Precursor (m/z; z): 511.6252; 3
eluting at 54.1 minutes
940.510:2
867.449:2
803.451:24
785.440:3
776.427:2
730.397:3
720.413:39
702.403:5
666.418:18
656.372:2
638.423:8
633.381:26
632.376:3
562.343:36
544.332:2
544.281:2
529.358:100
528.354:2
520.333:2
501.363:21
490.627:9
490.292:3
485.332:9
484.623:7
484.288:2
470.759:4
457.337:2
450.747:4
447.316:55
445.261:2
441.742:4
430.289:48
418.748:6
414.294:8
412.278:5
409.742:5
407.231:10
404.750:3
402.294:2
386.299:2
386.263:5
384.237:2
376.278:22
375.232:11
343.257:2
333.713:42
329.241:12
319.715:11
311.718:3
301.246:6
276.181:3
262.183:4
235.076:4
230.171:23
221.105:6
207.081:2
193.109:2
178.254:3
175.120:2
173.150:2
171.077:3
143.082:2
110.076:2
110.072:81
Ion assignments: 376.278 [y1 +K(tmt)] | 447.316 [y2 +A] | 562.343 [y3 +D] | 633.381 [y4 +A] | 720.413 [y5 +S] | 867.449 [y6 +M(ox)] | 329.241 [b1 +(tmt)-V] | 430.289 [b2 +T] | 529.358 [b3 +V] | 666.418 [b4 +H] | 333.713 [b4++] | 407.231 [b5++ +M(ox)] | 450.747 [b6++ +S] | 544.332 [y3-H2O] | 702.403 [y5-H2O] | 803.451 [y6-CH4SO] | 940.510 [y7-CH4SO] | 412.278 [b2-H2O] | 441.742 [b6-H2O++] | 301.246 [a1] | 402.294 [a2] | 501.363 [a3] | 638.423 [a4] | 490.292 [precursor-CH4SO+++] | 207.081 [int M(ox)S-CO] | 235.076 [int M(ox)S] | 110.072 [immonium H] | 230.171 [intact tag]
Peptide matches:
  (tmt)-VTVHM(ox)SADAK(tmt) [very strong]
Calculated monoisotopic mass: 1531.8434 Da
Intensity explained: 81%
Backbone bonds with an ion: 9 of 9
Protein match: Probable D-serine dehydratase (dsdA, Q24WR0)
Protein's organism: Desulfitobacterium hafniense
Precursor neutral mass: 1531.854 Da

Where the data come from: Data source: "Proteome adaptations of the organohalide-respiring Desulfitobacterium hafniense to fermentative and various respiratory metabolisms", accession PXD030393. Sample species: Desulfitobacterium hafniense DCB-2. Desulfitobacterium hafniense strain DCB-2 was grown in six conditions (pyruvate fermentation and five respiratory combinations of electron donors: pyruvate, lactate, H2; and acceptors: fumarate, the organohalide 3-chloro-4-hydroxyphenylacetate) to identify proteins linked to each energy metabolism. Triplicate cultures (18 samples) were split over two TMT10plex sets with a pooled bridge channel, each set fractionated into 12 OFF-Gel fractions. Sample conditions: strain: DCB-2; material: cells; extract: OFF-Gel peptide fraction; fraction: 09. The enzyme used for digestion was trypsin. Run on Orbitrap Fusion Lumos, fragmented with HCD.